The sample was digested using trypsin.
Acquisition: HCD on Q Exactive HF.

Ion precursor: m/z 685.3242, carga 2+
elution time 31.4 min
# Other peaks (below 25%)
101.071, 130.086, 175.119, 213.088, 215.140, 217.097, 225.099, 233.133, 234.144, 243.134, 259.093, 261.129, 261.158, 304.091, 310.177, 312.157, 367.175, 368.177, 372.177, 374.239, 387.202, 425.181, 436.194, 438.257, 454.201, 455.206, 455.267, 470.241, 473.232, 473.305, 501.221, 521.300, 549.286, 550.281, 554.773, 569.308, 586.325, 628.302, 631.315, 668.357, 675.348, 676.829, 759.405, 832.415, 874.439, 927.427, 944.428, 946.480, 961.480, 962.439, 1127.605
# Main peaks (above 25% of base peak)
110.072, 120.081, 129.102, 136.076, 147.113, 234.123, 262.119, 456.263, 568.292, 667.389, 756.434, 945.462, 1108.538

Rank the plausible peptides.
NFYADKGYTYK
Confidence in the match: near certain, 99%

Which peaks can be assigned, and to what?
  147.113 y1+
  310.177 y2+
  631.315 y5+
  759.405 y6+
  874.439 y7+
  945.462 y8+
  473.232 y8++
  1108.538 y9+
  554.773 y9++
  628.302 y10++
  262.119 b2+
  425.181 b3+
  129.102 y1-H2O+
  130.086 y1-NH3+
  234.123 a2+
  120.081 imm(F)
  136.076 imm(Y)

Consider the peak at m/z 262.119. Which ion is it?
The annotation at m/z 262.119 is b2+, which stands for the first 2 residues (NF), charge 1+.

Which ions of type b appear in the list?
b2 and b3.